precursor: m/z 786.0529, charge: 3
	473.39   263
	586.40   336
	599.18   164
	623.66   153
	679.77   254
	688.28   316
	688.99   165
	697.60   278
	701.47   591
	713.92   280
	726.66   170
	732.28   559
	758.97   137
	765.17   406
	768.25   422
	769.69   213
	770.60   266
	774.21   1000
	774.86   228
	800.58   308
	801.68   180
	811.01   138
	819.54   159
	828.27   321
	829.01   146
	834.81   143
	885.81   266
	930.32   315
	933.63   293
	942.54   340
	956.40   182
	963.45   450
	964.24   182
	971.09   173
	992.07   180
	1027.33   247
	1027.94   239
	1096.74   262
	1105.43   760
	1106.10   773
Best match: GSTEANKLENDSM[+15.9949]YVDIGLGVK
Match confidence: 99%
Could also be: none in contention
Elemental formula: C99H162N26O38S; Precursor error: +4.4 ppm; Explained intensity: 55%; Backbone bonds with an ion: 13 of 21; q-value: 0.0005; Stretches of unproven order: G1-A5, N6-K7, L8-E9, N10-D11, G20-V21
Labelled peaks: [(473.39, "y5"), (586.40, "y6"), (599.18, "y11 2+"), (623.66, "b12 2+"), (688.28, "b7"), (697.60, "b13 2+"), (701.47, "y7"), (713.92, "y13 2+"), (800.58, "y8"), (801.68, "y8 isotope"), (819.54, "b15-H2O 2+"), (828.27, "b15 2+"), (834.81, "y15 2+"), (885.81, "b16 2+"), (930.32, "b9"), (933.63, "b17-H2O 2+"), (942.54, "b17 2+"), (956.40, "y17 2+"), (963.45, "y9"), (971.09, "b18 2+"), (1027.94, "b19 2+"), (1096.74, "b21-H2O 2+"), (1105.43, "b21 2+")]

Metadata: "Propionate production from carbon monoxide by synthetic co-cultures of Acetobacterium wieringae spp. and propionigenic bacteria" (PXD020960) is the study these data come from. Organisms in this study: Acetobacterium wieringae and Anaerotignum neopropionicum DSM 3847. The sample: strain: Acetobacterium wieringae strain JM + Anaerotignum neopropionicum DSM 3847; material: cell pellet; treatment: carbon monoxide with 20 mM acetate; medium: basal medium with 1 mM formate, 0.1 g/L yeast extract, 20 mM acetate, CO/N2/CO2 (50:30:20) headspace; time: day 15; extract: SDS lysate, in-gel trypsin digest; fraction: gel slice 3. Digestion was done with trypsin. Mass spectrometer: LTQ Orbitrap. Fragmentation method: CID. Fragment tolerance: 0.5 m/z.